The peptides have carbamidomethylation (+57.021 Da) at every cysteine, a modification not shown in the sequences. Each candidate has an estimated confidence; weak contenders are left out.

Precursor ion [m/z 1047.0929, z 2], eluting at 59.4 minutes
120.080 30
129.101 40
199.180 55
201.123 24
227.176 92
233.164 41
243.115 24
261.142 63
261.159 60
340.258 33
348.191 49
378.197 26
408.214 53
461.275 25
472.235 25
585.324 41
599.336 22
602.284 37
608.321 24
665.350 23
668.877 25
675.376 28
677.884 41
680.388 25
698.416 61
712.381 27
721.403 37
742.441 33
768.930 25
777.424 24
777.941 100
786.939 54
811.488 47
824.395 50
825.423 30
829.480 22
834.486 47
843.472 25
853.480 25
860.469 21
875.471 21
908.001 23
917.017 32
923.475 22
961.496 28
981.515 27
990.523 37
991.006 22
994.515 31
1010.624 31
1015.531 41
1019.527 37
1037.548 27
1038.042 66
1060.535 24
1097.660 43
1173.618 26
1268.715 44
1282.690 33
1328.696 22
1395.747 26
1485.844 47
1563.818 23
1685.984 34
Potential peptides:
- LILSGDVLKASSSTISLFLE (prob. 99%)
Modified residues: none
Monoisotopic mass: 2092.1667 Da
Mass error: +2.2 ppm
Matched intensity: 57%
Ions assigned:
- imm. F, 120.080
- a2, 199.180
- internal-LS, 201.123
- b2, 227.176
- internal-LF-CO, 233.164
- y2, 261.142
- internal-LF, 261.159
- b3, 340.258
- internal-SLF, 348.191
- y3, 408.214
- internal-ISLF, 461.275
- b6, 599.336
- y5, 608.321
- b14-H2O^2, 677.884
- b7-H2O, 680.388
- b7, 698.416
- y6, 721.403
- b16-H2O^2, 777.941
- b16^2, 786.939
- b8, 811.488
- y16-NH3^2, 825.423
- b17-H2O^2, 834.486
- b17^2, 843.472
- b18-H2O^2, 908.001
- b18^2, 917.017
- b10, 1010.624
- b11, 1097.660
- y12, 1282.690
- y13, 1395.747
- b15, 1485.844
- b17, 1685.984

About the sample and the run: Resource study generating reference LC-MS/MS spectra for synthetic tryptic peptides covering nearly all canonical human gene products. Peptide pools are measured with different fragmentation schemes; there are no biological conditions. Experimental condition: run type: standard. For these spectra the fragmentation method was HCD. Sample: chemically synthesised peptides.